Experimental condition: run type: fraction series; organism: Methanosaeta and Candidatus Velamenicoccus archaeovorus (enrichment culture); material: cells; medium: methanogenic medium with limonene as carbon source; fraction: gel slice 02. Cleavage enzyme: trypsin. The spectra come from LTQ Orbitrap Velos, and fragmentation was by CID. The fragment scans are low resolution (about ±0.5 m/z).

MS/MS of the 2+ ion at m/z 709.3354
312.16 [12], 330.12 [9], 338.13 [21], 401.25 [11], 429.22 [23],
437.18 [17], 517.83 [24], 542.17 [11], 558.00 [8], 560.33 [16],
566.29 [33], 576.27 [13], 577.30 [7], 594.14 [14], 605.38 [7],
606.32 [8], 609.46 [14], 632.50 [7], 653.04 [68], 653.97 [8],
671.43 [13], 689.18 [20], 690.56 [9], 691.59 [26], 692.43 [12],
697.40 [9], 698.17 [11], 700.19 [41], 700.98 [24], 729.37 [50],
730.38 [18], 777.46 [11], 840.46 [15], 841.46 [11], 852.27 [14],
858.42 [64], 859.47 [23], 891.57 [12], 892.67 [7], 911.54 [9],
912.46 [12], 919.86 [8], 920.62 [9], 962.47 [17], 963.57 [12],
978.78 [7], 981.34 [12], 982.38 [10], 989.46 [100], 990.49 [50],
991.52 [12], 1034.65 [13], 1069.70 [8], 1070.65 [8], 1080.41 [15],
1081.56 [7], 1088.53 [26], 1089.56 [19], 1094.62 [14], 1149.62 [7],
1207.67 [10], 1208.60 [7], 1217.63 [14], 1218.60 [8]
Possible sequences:
1) LSEVMEYEVYR (confident)
Calculated monoisotopic mass: 1416.6595 Da
Precursor mass error: -2.3 ppm
Cleavages seen: 9 of 10
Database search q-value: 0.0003
Neutral mass: 1416.656 Da
Stretches of unproven order: Y10-R11
Fragment assignments:
338.13: y2
437.18: y3
566.29: y4
729.37: y5
858.42: y6
989.46: y7
1088.53: y8
1217.63: y9
609.46: y9²⁺
653.04: y10²⁺
330.12: b3
429.22: b4
560.33: b5
689.18: b6
852.27: b7
981.34: b8
1080.41: b9
312.16: b3-H2O
542.17: b5-H2O
401.25: a4
700.19: precursor-H2O²⁺
730.38: y5 13C
859.47: y6 13C
990.49: y7 13C
1081.56: b9 13C
1089.56: y8 13C
1218.60: y9 13C